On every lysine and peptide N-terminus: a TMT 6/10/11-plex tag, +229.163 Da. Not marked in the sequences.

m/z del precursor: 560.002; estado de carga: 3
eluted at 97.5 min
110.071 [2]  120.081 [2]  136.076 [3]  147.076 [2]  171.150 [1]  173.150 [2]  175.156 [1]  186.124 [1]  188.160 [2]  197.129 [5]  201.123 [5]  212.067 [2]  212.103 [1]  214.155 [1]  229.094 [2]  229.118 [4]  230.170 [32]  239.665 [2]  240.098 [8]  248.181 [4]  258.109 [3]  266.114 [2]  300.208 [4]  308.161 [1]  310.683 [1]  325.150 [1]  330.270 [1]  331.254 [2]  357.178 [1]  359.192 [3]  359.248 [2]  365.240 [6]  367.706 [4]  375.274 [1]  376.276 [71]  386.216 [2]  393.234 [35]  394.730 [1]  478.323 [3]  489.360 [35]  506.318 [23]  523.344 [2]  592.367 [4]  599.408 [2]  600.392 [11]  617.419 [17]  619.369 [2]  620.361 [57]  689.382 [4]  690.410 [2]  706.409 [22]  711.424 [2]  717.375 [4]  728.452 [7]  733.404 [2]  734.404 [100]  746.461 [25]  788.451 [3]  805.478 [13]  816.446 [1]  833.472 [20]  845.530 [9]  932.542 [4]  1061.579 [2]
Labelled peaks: 376.276 is y1, 489.360 is y2, 617.419 is y3, 746.461 is y4, 845.530 is y5, 393.234 is b1, 506.318 is b2, 620.361 is b3, 734.404 is b4, 833.472 is b5, 932.542 is b6, 1061.579 is b7, 359.248 is y1-NH3, 599.408 is y3-H2O, 600.392 is y3-NH3, 728.452 is y4-H2O, 717.375 is b4-NH3, 816.446 is b5-NH3, 365.240 is a1, 478.323 is a2, 592.367 is a3, 706.409 is a4, 805.478 is a5, 201.123 is int VE-CO, 229.094 is int NN, 229.118 is int VE, 240.098 is int EQ-H2O, 258.109 is int EQ, 357.178 is int VEQ, 136.076 is imm. Y, 230.170 is intact tag
Likeliest peptide: YLNNVVEQLK
Certainty: almost certain, 99%
Alternative assignments: n/a
Modified residues: only the fixed ones
Chemical formula: C71[13C]8H130N16[15N]2O21
Monoisotopic mass: 1676.9867 Da
Bonds covered: 9 of 9
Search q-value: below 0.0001
From protein: Mitotic spindle assembly checkpoint protein MAD2A (MAD2L1, Q13257)
Location: 64-73
Species: Homo sapiens

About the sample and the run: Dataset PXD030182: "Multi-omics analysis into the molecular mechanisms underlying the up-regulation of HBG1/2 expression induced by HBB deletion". The sample was obtained from Homo sapiens. The study asks how homozygous knockout of HBB in the human erythroid progenitor cell line HUDEP2 leads to up-regulation of HBG1/2 (fetal globin). Wild-type and HBB-knockout cells (three biological replicates each) were compared by ATAC-seq, RNA-seq, TMT-labelled proteomics and TiO2-enriched phosphoproteomics. Sample conditions: strain: HUDEP2; material: cells; mixed conditions: wild type and HBB knockout. Proteins were subjected to digestion with trypsin. The instrument was LTQ Orbitrap, and the fragmentation method was HCD.